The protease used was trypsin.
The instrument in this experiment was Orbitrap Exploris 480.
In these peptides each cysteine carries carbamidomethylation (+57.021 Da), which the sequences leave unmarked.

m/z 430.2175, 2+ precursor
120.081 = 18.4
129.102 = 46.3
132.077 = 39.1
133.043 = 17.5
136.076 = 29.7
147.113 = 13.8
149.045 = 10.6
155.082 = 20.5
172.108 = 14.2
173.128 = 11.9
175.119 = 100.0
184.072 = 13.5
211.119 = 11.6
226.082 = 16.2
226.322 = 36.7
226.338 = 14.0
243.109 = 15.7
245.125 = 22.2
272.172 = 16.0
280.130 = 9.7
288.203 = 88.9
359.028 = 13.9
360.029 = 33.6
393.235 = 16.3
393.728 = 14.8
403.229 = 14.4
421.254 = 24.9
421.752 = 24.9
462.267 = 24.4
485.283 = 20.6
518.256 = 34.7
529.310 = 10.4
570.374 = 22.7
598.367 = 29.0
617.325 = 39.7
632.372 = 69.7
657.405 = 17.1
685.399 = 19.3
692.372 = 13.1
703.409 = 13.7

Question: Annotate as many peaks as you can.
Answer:
y1	175.119
b2-NH3	226.082
b2	243.109
y2	288.203
y3	403.229
y4	518.256
y5	617.325

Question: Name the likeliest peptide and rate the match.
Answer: NQVDDIR
Estimated confidence: confident
Other contenders: none close

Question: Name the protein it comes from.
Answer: Auxilin (Dnajc6, A0A8I6AMT9), residues 144 to 150.

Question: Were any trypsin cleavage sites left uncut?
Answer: None were missed.

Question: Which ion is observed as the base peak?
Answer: The ion at m/z 175.119 is y1, corresponding to the last residue (R), charge 1+.